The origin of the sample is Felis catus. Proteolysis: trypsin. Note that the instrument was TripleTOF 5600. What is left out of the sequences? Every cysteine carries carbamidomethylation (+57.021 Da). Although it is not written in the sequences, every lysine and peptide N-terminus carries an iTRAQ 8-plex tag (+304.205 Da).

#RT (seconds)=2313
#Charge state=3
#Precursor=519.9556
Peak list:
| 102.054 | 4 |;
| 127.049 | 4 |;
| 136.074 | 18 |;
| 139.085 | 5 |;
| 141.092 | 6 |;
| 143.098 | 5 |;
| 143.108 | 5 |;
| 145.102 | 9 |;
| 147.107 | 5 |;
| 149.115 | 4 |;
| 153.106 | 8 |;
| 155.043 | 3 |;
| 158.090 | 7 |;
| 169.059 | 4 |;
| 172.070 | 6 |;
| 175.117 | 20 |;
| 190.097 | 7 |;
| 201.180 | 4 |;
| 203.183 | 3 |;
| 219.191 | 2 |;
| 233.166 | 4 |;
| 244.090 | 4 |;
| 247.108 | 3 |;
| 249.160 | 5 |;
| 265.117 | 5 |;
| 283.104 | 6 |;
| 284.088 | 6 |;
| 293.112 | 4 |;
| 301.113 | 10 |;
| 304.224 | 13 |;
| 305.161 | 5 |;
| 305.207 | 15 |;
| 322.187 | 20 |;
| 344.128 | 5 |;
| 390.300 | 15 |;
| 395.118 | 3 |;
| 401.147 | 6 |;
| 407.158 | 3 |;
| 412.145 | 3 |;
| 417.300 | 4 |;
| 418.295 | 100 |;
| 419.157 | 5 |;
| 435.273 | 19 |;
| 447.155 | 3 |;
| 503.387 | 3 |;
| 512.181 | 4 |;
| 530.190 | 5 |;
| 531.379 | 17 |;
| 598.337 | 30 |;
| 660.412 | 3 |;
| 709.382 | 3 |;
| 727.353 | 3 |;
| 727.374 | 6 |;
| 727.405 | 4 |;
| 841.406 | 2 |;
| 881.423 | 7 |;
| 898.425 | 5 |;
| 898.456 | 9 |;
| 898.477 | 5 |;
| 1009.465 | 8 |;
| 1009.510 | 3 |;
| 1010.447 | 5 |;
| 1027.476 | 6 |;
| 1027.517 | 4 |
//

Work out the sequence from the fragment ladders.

The 3+ precursor ion, m/z 519.9556, has neutral mass 1556.845 Da.

y ions in order from the C-terminus, measured from water plus a proton (19.018):
y1 175.117: +156.099 = R
y2 322.187: +147.070 = F
y3 435.273: +113.086 = L/I
y4 598.337: +163.064 = Y
y5 727.374: +129.037 = E
y6 841.406: +114.032 = N
y? 1027.476: +186.070 = tentatively W, or A + D, or E + G, order unknown
Subtract the last y ion from the whole peptide (MH+): 530.38 = perhaps L/I + L/I, after taking off the terminal +304.21

b ladder (N-terminus first), start = proton (1.007):
b1 418.295: +417.288 = L/I with the terminal +304.21
b2 531.379: +113.084 = L/I
b3 660.412: +129.033 = E

Between the cleavages of b 660.412 and y 841.406, by the precursor mass: 57.04 = G

The spectrum is assigned to LIEGNEYIFR, calculated mass 1556.851 Da. Caveat: nothing in these steps tells L from I.

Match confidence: 0.99
Explained peaks:
102.054  immonium E
136.074  immonium Y
158.090  y(1)-NH3+
172.070  internal-GN
175.117  y(1)+
244.090  internal-NE
265.117  internal-EY-CO
283.104  internal-EGN-H2O
293.112  internal-EY
301.113  internal-EGN
305.161  y(2)-NH3+
322.187  y(2)+
390.300  a(1)+
418.295  b(1)+
435.273  y(3)+
503.387  a(2)+
531.379  b(2)+
598.337  y(4)+
660.412  b(3)+
727.374  y(5)+
841.406  y(6)+
881.423  y(7)-NH3+
898.456  y(7)+
1009.465  y(8)-H2O+
1010.447  y(8)-NH3+
1027.476  y(8)+